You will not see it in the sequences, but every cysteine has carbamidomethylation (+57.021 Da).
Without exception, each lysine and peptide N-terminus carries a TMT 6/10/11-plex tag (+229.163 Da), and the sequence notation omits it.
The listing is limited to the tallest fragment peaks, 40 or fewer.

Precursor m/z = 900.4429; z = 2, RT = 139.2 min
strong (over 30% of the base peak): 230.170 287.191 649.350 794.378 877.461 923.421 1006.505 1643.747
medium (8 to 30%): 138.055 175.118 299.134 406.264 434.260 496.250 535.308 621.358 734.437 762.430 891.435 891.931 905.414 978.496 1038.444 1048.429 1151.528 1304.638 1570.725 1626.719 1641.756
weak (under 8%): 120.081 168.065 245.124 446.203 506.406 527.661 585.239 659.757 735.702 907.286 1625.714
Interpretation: GFTNLDEPSNFSSR
ID confidence: 99%
Theoretical neutral mass: 1798.8689 Da; Mass error: +1.3 ppm; Bonds covered: 9 of 13; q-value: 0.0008; Protein's organism: Homo sapiens; Residues the ladder does not order: P8-N10, F11-S13
Peak annotations: 120.081 = immonium F | 175.118 = y1 | 230.170 = intact tag | 245.124 = y2-NH3 | 287.191 = b1 | 299.134 = internal PSN | 406.264 = a2 | 434.260 = b2 | 446.203 = internal PSNF | 496.250 = y4 | 535.308 = b3 | 621.358 = a4 | 649.350 = b4 | 734.437 = a5 | 762.430 = b5 | 794.378 = y7 | 877.461 = b6 | 891.435 = parent-H2O++ | 891.931 = parent-NH3++ | 905.414 = y8-H2O | 923.421 = y8 | 1006.505 = b7 | 1038.444 = y9 | 1151.528 = y10 | 1304.638 = b10

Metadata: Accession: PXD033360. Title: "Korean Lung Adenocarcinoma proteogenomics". The sample derives from Homo sapiens. Conditions of this sample: material: lung tissue; clinical group: never-smoker lung adenocarcinoma without EGFR or ALK alteration; extract: tryptic peptides, high-pH reversed-phase fraction, global proteome; fraction: 12. Proteolytic enzyme: trypsin. Note that the data were acquired on Q Exactive with HCD fragmentation.